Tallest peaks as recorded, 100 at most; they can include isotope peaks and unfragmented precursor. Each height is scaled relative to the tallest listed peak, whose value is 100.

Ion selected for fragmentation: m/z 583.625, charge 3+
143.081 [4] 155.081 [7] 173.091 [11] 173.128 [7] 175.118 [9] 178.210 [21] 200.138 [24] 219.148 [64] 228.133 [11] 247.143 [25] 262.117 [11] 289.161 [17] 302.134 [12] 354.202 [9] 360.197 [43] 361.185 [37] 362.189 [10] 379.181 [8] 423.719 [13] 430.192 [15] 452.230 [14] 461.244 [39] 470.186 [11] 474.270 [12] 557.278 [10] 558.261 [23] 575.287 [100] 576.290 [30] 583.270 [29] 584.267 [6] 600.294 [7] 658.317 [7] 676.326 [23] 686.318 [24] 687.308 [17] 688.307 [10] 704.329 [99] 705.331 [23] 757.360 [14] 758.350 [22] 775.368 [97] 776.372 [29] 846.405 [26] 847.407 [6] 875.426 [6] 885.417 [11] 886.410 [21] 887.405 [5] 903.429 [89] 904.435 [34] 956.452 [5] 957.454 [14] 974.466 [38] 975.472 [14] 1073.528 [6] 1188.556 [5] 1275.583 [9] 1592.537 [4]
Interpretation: VFNISDVAGAAENTANR
Confidence: 0.99
Calculated monoisotopic mass: 1747.8489 Da
Explained intensity: 85%
Cleavages seen: 15 of 16
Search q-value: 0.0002
Order not shown by the fragments: V1-F2
Fragment assignments:
ion	m/z
y(1)	175.12
y(2)	289.16
y(3)	360.20
y(4)	461.24
y(5)	575.29
y(6)	704.33
y(7)	775.37
y(8)	846.41
y(9)	903.43
y(10)	974.47
y(11)	1073.53
y(12)	1188.56
y(13)	1275.58
b(2)	247.14
b(3)	361.19
b(4)	474.27
b(6)	676.33
y(5)-H2O	557.28
y(5)-NH3	558.26
y(6)-H2O	686.32
y(6)-NH3	687.31
y(7)-H2O	757.36
y(7)-H2O++	379.18
y(9)-H2O	885.42
y(10)-H2O	956.45
b(6)-H2O	658.32
a(2)	219.15
int. AA	143.08
int. TA-H2O	155.08
int. TA	173.09
int. NI-CO	200.14
int. NI	228.13
int. FN	262.12
int. SDV	302.13
int. NISD	430.19
b(3) 13C	362.19
y(5) 13C	576.29
y(6)-NH3 13C	688.31
y(6) 13C	705.33
y(7) 13C	776.37
y(8) 13C	847.41
y(9) 13C	904.44
y(10) 13C	975.47

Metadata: The sample was taken from Mycolicibacterium smegmatis. Sample details: material: cells; genotype: wild type (untagged); time: stationary phase (24 h); medium: Middlebrook 7H9 with 0.2% glycerol and 0.05% Tween 80; extract: anti-FLAG immunoprecipitation eluate. Proteolysis was carried out with trypsin. The measurements used Orbitrap Fusion Lumos as the mass spectrometer and HCD for fragmentation.